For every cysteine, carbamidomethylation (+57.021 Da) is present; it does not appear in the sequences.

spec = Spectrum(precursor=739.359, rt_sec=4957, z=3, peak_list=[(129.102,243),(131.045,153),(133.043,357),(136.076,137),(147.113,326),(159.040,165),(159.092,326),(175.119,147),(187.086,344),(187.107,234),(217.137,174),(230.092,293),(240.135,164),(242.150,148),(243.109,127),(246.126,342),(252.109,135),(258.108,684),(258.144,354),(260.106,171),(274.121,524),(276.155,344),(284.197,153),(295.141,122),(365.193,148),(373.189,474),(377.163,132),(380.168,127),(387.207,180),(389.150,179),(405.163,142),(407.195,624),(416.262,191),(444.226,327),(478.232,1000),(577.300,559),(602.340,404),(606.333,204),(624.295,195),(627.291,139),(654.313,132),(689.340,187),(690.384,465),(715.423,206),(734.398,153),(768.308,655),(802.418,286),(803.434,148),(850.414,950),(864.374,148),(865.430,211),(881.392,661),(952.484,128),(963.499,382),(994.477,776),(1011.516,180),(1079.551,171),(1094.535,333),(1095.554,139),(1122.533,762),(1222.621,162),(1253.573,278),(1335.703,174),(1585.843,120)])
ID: [Carbamyl]-DVMQNHLLQMLCLVAMEK
Chance of being right: 99%
Modifications: carbamylation on the N-terminus
Formula: C93H158N26O28S4
Theoretical neutral mass: 2215.0622 Da
Matched intensity: 70%
Cleavages seen: 15 of 17
Protein: Glucose-6-phosphate 1-dehydrogenase (G6PD, P11413)
Location: 258-275
Measured neutral mass: 2215.055 Da
Order not fixed by the main ion series: Q4-H6
Peaks accounted for:
y4: 478.232
y7: 850.414
b8: 994.477
b9: 1122.533
b2: 258.108
b7: 881.392
b6: 768.308
y3: 407.195
y5: 577.300
int. LC: 274.121
int. LQM: 373.189
y6: 690.384
y8: 963.499
Imm-C(cam): 133.043
y2-H2O: 258.144
y2: 276.155
int. LC-CO: 246.126
y9: 1094.535
int. CLVA: 444.226
y1: 147.113
b10: 1253.573
y1-H2O: 129.102
int. LCL: 387.207
b3: 389.150
int. MQ: 260.106
b1: 159.040
int. LVA: 284.197
a1: 131.045
int. LQ: 242.150
int. NHL: 365.193
int. MLC: 405.163
b10^2: 627.291
int. NH: 252.109
int. QNH: 380.168
int. QN: 243.109

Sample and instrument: Sample species: Homo sapiens. Conditions of this sample: clinical group: histologically normal; time: adult; material: monocytes; extract: basic reversed-phase peptide fractionation; method: basic reversed-phase fractionation, LTQ Orbitrap Elite; fraction: 06. Enzymatic digestion was performed using trypsin. Method used for fragmentation: HCD.